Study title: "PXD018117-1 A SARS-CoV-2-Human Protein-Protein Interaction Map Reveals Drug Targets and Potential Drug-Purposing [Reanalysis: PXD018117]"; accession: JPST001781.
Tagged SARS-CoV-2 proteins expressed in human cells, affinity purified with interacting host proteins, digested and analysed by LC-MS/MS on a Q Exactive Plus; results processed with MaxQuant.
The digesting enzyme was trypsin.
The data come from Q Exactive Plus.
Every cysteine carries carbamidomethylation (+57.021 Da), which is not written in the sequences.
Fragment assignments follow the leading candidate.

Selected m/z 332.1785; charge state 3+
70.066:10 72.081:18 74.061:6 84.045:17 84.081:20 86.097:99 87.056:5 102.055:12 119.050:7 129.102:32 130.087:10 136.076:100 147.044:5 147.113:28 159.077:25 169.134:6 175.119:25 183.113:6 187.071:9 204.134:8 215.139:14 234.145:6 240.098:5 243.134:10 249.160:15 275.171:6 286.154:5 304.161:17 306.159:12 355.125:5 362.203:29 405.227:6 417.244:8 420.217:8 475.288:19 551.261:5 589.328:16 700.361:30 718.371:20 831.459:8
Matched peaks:
y1 147.113
y1²⁺ 74.061
y5 589.328
y6 718.371
y7 831.459
y1-H2O 129.102
y1-NH3 130.087
y6-H2O 700.361
a2 249.160
int(LE-CO) 215.139
int(LE) 243.134
Imm-E-H2O 84.045
Imm-K-NH3 84.081
Imm-L/I 86.097
Imm-N 87.056
Imm-E 102.055
Imm-Y 136.076
Match: YLEENAKK
Estimated confidence: 98%
Modified residues: none
Molecular formula: C44H71N11O15
Monoisotopic mass: 993.5131 Da
Error: +0.6 ppm
Intensity explained: 64%
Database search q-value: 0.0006